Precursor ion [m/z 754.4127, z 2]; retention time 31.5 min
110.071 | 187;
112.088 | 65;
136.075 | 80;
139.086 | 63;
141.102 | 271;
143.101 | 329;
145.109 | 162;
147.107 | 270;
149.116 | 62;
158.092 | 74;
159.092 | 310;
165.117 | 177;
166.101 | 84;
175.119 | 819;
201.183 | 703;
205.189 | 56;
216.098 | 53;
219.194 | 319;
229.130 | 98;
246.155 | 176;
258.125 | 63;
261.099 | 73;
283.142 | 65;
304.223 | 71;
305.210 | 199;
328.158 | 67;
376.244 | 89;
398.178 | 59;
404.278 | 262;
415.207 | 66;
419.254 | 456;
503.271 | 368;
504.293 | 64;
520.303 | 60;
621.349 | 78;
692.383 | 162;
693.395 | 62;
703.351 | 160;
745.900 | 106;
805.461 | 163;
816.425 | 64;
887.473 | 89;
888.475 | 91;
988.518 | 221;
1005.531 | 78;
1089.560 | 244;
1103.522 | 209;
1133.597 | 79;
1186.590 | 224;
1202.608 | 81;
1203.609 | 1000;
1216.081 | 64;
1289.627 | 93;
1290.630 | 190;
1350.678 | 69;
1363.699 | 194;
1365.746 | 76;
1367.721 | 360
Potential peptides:
- (itraq8)-NTTAIAEAWAR, probability 0.99
PTMs: an iTRAQ 8-plex tag on the N-terminus | Molecular formula: C59[13C]7H106N19[15N]O20 | Theoretical neutral mass: 1506.8097 Da | Precursor mass error: +0.7 ppm | Intensity explained: 39% | Bond coverage: 8 of 10 | Measured neutral mass: 1506.811 Da | Specificity: one end was not made by the enzyme
Assigned peaks: y1 = 175.119; y2 = 246.155; y4 = 503.271; y6 = 703.351; y7 = 816.425; y8 = 887.473; y9 = 988.518; y10 = 1089.560; b1 = 419.254; b2 = 520.303; b3 = 621.349; b4 = 692.383; b5 = 805.461; y1-NH3 = 158.092; y2-NH3 = 229.130; y3-NH3 = 415.207; p-NH3++ = 745.900; imm(R-NH3) = 112.088; imm(W) = 159.092; whole tag = 305.210; y8 iso1 = 888.475

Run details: Digested with trypsin. The instrument used was Q Exactive.